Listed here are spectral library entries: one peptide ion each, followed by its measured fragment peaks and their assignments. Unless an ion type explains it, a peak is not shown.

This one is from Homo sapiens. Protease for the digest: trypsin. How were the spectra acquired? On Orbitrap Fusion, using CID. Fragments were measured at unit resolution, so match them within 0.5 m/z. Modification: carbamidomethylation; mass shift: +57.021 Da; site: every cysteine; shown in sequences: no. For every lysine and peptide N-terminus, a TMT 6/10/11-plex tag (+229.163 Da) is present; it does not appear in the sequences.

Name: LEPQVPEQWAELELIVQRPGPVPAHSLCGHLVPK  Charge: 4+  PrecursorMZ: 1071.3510
	473.27;36.3 [y2]
	773.04;6.7 [y12 2+]
	796.39;20.8 [b5]
	797.39;7.6 [b5 isotope]
	948.15;12.5 [y16 2+]
	1044.28;7.4 [b26 3+]
	1140.07;10.6 [y19 2+]
	1194.88;29.3 [b18 2+]
	1200.46;30.3 [b30 3+]
	1243.40;15.0 [b19 2+]
	1271.46;100.0 [b20 2+ or y32 3+]
	1369.84;14.3 [b22 2+]
	1454.06;6.7 [b24 2+]
	1544.70;11.5 [y12]
Confidence in the match: probable

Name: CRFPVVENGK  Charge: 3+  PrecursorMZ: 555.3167
	376.26;45.5 [y1]
	433.24;34.2 [y2]
	495.09;40.1 [b6 2+]
	547.39;63.8 [y3]
	549.62;100.0 [prec-H2O 3+]
	616.44;48.2 [b8 2+]
	676.34;63.8 [y4]
	677.30;20.4 [y4 isotope]
	775.41;22.1 [y5]
Confidence in the match: secure

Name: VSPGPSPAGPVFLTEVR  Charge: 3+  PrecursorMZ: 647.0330
	274.08;6.3 [y2]
	403.23;7.8 [y3]
	416.25;13.4 [b2]
	452.80;4.7 [b8-H2O 2+]
	461.92;26.4 [b8 2+]
	481.01;49.4 [y8 2+]
	490.51;44.4 [b9 2+]
	504.24;10.7 [y4]
	505.24;3.4 [y4 isotope]
	509.35;11.0 [y9 2+]
	570.29;10.2 [b4]
	588.58;8.9 [b11 2+]
	593.70;100.0 [y11 2+]
	617.34;9.2 [y5]
	618.38;4.7 [y5 isotope]
	662.21;13.9 [b12 2+]
	685.55;5.2 [y13 2+]
	718.65;23.4 [b13 2+]
	736.42;4.7 [b6-H2O]
	754.37;52.9 [b6]
	755.32;30.4 [b6 isotope]
	764.42;8.5 [y6]
	769.24;18.1 [b14 2+]
	833.81;9.9 [b15 2+]
	883.49;17.0 [b16 2+]
	922.46;6.6 [b8]
	960.53;27.4 [y8]
	961.52;30.6 [b9-H2O]
	962.46;4.6 [b9-H2O isotope]
	979.52;14.2 [b9]
	1017.53;15.8 [y9]
	1088.52;3.7 [y10]
	1185.60;8.2 [y11]
Confidence in the match: secure